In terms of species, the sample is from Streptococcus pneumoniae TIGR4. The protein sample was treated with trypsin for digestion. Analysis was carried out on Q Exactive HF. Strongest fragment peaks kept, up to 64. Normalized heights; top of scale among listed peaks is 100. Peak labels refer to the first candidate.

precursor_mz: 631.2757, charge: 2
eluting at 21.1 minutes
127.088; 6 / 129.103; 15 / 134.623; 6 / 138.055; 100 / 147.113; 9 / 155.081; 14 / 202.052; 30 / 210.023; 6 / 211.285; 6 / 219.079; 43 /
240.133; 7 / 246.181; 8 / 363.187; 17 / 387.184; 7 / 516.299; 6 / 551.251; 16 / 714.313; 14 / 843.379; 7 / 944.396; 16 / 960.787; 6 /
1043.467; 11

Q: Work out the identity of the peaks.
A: y1-18 129.10; y1 147.11; b2-64 155.08; b2 219.08; y3 363.19; y5 551.25; y6 714.31; y8 944.40; y9 1043.47

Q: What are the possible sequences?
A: AM(+15.99)VTEYGMSEK (confidence 99%)

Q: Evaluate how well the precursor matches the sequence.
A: Theoretical m/z 631.2756; mass error +0.2 ppm.

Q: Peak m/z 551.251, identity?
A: m/z 551.251 represents y5, namely the last 5 residues (GMSEK), charge 1+.

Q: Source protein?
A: ATP-dependent zinc metalloprotease FtsH (ftsH, O69076), residues 535 to 545.